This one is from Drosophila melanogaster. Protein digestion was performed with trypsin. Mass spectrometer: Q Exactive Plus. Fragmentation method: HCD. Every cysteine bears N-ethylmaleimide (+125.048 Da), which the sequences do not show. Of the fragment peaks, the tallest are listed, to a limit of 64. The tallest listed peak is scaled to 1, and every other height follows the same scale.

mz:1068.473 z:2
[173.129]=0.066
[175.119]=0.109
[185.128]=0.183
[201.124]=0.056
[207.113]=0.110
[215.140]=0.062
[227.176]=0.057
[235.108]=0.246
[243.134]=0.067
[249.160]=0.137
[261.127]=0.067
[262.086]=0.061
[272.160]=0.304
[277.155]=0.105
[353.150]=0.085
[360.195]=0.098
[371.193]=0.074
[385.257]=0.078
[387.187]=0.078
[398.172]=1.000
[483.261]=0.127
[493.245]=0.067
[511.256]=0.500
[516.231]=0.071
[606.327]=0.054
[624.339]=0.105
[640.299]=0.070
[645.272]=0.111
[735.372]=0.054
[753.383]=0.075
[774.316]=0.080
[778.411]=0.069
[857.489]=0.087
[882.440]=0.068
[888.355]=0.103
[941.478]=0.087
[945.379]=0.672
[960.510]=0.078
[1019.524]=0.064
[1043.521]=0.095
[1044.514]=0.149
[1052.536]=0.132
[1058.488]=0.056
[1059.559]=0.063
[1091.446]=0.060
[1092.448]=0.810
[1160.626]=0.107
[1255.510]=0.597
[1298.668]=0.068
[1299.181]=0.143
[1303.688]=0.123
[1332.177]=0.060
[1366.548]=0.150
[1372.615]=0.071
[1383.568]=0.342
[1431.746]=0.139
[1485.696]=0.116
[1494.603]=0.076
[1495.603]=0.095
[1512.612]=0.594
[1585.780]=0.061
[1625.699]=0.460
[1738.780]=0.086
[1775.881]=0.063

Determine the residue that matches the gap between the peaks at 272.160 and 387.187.
The peaks are 115.027 apart, matching aspartate (D) with residue mass 115.027.

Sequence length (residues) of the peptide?
It has 17 residues.

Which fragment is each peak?
ion	m/z
y1	185.128
a2	207.113
IE-28 internal	215.140
II internal	227.176
b2	235.108
IE internal	243.134
YI-28 internal	249.160
y2	272.160
YI internal	277.155
IEQ internal	371.193
y3	387.187
b3	398.172
a4	483.261
b4-18	493.245
b4	511.256
y4	516.231
b5-18	606.327
b5	624.339
y5	645.272
b6-18	735.372
b6	753.383
y6	774.316
y7	888.355
y8	945.379
b8	1044.514
y9	1092.448
y10	1255.510
y11-17	1366.548
y11	1383.568
y12-18	1494.603
y12-18 M+1	1495.603
y12	1512.612
y13	1625.699
y14	1738.780

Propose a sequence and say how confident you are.
SFYIIEQYFGNEEEDSR(+10) [almost certain, 99%]

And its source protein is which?
Importin subunit alpha (Kap-alpha1, O76521), residues 503 to 519.

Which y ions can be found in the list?
y1, y2, y3, y4, y5, y6, y7, y8, y9, y10, y11, y12, y13 and y14.